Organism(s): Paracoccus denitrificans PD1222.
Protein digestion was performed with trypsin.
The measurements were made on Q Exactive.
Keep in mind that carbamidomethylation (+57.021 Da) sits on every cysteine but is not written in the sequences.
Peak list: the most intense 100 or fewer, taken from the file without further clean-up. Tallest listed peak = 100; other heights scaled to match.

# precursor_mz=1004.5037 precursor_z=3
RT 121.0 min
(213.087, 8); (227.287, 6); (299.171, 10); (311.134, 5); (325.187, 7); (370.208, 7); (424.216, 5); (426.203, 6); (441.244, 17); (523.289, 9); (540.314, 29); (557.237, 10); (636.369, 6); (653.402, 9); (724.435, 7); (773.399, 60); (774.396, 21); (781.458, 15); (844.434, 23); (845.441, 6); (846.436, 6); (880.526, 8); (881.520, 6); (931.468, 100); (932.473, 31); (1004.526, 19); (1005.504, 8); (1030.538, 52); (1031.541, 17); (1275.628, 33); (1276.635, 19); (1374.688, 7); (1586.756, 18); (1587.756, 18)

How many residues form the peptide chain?
The peptide has 30 residues.

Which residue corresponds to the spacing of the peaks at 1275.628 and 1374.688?
The gap equals 99.060 and corresponds to valine (V), which has a residue mass of 99.068.

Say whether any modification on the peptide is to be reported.
The answer is no.

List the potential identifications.
  ALNAAVIAGVMQATNPDVNMVSAPVMAAER | 0.90

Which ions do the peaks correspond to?
213.09 internal PD, 299.17 b3, 370.21 b4, 424.22 b5-NH3, 441.24 b5, 523.29 b6-NH3, 540.31 b6, 557.24 internal PDVNM, 636.37 b7-NH3, 653.40 b7, 724.44 b8, 773.40 y7, 774.40 y7 13C, 781.46 b9, 844.43 y8, 845.44 y8 13C, 880.53 b10, 931.47 y9, 932.47 y9 13C, 1030.54 y10, 1031.54 y10 13C, 1275.63 y12, 1276.64 y12 13C, 1374.69 y13, 1586.76 y15, 1587.76 y15 13C

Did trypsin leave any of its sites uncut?
There are none.

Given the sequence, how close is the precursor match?
The calculated m/z equals 1004.5086; accordingly, the error equals -4.8 ppm.